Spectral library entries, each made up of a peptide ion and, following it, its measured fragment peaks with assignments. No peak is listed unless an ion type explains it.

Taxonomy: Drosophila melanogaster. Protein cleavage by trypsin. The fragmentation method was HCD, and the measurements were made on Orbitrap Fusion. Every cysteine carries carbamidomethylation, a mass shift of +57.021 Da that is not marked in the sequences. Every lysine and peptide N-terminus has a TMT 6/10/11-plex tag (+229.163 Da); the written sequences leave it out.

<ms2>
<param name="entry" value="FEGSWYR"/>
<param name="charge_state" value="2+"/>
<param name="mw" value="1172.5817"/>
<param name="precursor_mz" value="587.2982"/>
<peaks>
  <ion x="120.081" height="142" ann="Imm-F"/>
  <ion x="136.075" height="431" ann="Imm-Y"/>
  <ion x="158.092" height="175" ann="y1-NH3"/>
  <ion x="159.091" height="358" ann="Imm-W"/>
  <ion x="175.119" height="458" ann="y1"/>
  <ion x="230.169" height="999" ann="tag ion"/>
  <ion x="321.155" height="129" ann="y2-NH3"/>
  <ion x="377.238" height="77" ann="b1"/>
  <ion x="622.340" height="126" ann="a4"/>
  <ion x="650.333" height="281" ann="b4"/>
  <ion x="668.314" height="164" ann="y5"/>
  <ion x="808.417" height="117" ann="a5"/>
  <ion x="836.415" height="78" ann="b5"/>
</peaks>
</ms2>
Match probability: 98%

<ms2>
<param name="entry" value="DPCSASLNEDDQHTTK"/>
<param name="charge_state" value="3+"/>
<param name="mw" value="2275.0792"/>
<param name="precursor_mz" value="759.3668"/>
<peaks>
  <ion x="110.071" height="999" ann="Imm-H"/>
  <ion x="221.103" height="138" ann="internal HT-H2O"/>
  <ion x="230.095" height="61" ann="internal PC-CO"/>
  <ion x="230.170" height="468" ann="tag ion"/>
  <ion x="239.113" height="68" ann="internal HT"/>
  <ion x="244.092" height="81" ann="internal NE"/>
  <ion x="258.090" height="84" ann="internal PC"/>
  <ion x="345.197" height="699" ann="b1"/>
  <ion x="349.213" height="168" ann="y4-H2O(2+)"/>
  <ion x="358.217" height="102" ann="y4(2+)"/>
  <ion x="376.275" height="333" ann="y1"/>
  <ion x="477.323" height="572" ann="y2"/>
  <ion x="560.360" height="70" ann="y3-H2O"/>
  <ion x="574.285" height="54" ann="a3"/>
  <ion x="578.370" height="838" ann="y3"/>
  <ion x="602.279" height="166" ann="b3"/>
  <ion x="661.317" height="71" ann="a4"/>
  <ion x="671.302" height="90" ann="b4-H2O"/>
  <ion x="689.312" height="211" ann="b4"/>
  <ion x="697.418" height="62" ann="y4-H2O"/>
  <ion x="715.429" height="234" ann="y4"/>
  <ion x="819.387" height="87" ann="a6"/>
  <ion x="826.462" height="97" ann="y5-NH3"/>
  <ion x="829.370" height="178" ann="b6-H2O"/>
  <ion x="847.381" height="389" ann="b6"/>
  <ion x="932.470" height="59" ann="a7"/>
  <ion x="960.465" height="116" ann="b7"/>
  <ion x="1074.506" height="85" ann="b8"/>
  <ion x="1433.604" height="120" ann="b11"/>
  <ion x="1434.607" height="169" ann="b11+i"/>
</peaks>
</ms2>
Match probability: 99%

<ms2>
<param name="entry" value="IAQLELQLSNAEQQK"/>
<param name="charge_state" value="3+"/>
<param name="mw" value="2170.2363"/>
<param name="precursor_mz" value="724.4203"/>
<peaks>
  <ion x="230.170" height="458" ann="tag ion"/>
  <ion x="242.150" height="136" ann="internal QL"/>
  <ion x="343.255" height="84" ann="b1"/>
  <ion x="376.276" height="473" ann="y1"/>
  <ion x="414.290" height="85" ann="b2"/>
  <ion x="487.308" height="73" ann="y2-NH3"/>
  <ion x="504.334" height="259" ann="y2"/>
  <ion x="542.349" height="425" ann="b3"/>
  <ion x="615.365" height="106" ann="y3-NH3"/>
  <ion x="632.393" height="185" ann="y3"/>
  <ion x="655.433" height="372" ann="b4"/>
  <ion x="756.479" height="104" ann="a5"/>
  <ion x="761.436" height="155" ann="y4"/>
  <ion x="784.476" height="999" ann="b5"/>
  <ion x="832.470" height="118" ann="y5"/>
  <ion x="897.560" height="369" ann="b6"/>
  <ion x="946.514" height="101" ann="y6"/>
  <ion x="1025.619" height="299" ann="b7"/>
  <ion x="1033.548" height="161" ann="y7"/>
</peaks>
</ms2>
Match probability: 99%

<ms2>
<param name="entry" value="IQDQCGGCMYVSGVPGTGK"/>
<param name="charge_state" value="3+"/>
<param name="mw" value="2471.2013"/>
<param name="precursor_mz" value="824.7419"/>
<peaks>
  <ion x="133.043" height="260" ann="Imm-C(cam)"/>
  <ion x="136.076" height="477" ann="Imm-Y"/>
  <ion x="230.170" height="475" ann="tag ion"/>
  <ion x="344.714" height="97" ann="y5(2+)"/>
  <ion x="376.275" height="202" ann="y1"/>
  <ion x="433.296" height="85" ann="y2"/>
  <ion x="471.313" height="114" ann="b2"/>
  <ion x="586.340" height="140" ann="b3"/>
  <ion x="591.365" height="207" ann="y4"/>
  <ion x="688.418" height="999" ann="y5"/>
  <ion x="714.397" height="186" ann="b4"/>
  <ion x="874.430" height="101" ann="b5"/>
  <ion x="988.471" height="160" ann="b7"/>
  <ion x="1148.500" height="201" ann="b8"/>
  <ion x="1279.539" height="126" ann="b9"/>
</peaks>
</ms2>
Match probability: 99%

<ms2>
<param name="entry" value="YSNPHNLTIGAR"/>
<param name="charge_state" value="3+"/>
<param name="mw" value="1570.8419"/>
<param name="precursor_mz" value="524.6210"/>
<peaks>
  <ion x="110.071" height="351" ann="Imm-H"/>
  <ion x="158.092" height="111" ann="y1-NH3"/>
  <ion x="175.119" height="173" ann="y1"/>
  <ion x="207.124" height="69" ann="internal PH-CO"/>
  <ion x="230.170" height="375" ann="tag ion"/>
  <ion x="235.118" height="103" ann="internal PH"/>
  <ion x="286.151" height="93" ann="y3-NH3"/>
  <ion x="471.734" height="51" ann="b6(2+)"/>
  <ion x="480.265" height="163" ann="b2"/>
  <ion x="517.309" height="130" ann="y5"/>
  <ion x="566.313" height="179" ann="a3"/>
  <ion x="576.296" height="65" ann="b3-H2O"/>
  <ion x="594.308" height="999" ann="b3"/>
  <ion x="630.391" height="109" ann="y6"/>
  <ion x="691.359" height="104" ann="b4"/>
  <ion x="744.435" height="341" ann="y7"/>
  <ion x="881.494" height="82" ann="y8"/>
  <ion x="978.551" height="63" ann="y9"/>
</peaks>
</ms2>
Match probability: 99%